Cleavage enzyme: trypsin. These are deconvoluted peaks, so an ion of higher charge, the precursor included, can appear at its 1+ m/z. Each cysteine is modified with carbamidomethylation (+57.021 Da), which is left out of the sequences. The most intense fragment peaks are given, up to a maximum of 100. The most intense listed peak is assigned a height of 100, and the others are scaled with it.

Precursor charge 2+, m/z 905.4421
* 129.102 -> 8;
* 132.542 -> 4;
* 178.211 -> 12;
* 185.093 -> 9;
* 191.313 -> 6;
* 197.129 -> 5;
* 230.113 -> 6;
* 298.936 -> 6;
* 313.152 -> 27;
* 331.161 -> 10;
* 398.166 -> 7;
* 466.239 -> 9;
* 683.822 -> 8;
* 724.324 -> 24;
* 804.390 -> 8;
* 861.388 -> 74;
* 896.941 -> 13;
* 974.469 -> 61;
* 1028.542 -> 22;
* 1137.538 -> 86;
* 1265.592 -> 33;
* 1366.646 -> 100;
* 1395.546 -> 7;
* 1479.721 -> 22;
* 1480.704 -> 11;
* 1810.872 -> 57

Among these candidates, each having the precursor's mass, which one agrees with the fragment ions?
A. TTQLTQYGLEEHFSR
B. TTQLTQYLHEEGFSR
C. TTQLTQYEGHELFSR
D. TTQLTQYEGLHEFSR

Choice B (TTQLTQYLHEEGFSR).

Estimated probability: 99%
Marked peaks: 466.239 is y4 | 724.324 is y6 | 861.388 is y7 | 974.469 is y8 | 1137.538 is y9 | 1265.592 is y10 | 1366.646 is y11 | 683.822 is y11 2+ | 1479.721 is y12 | 804.390 is y13 2+ | 331.161 is b3 | 185.093 is b2-H2O | 313.152 is b3-H2O | 230.113 is int(TQ)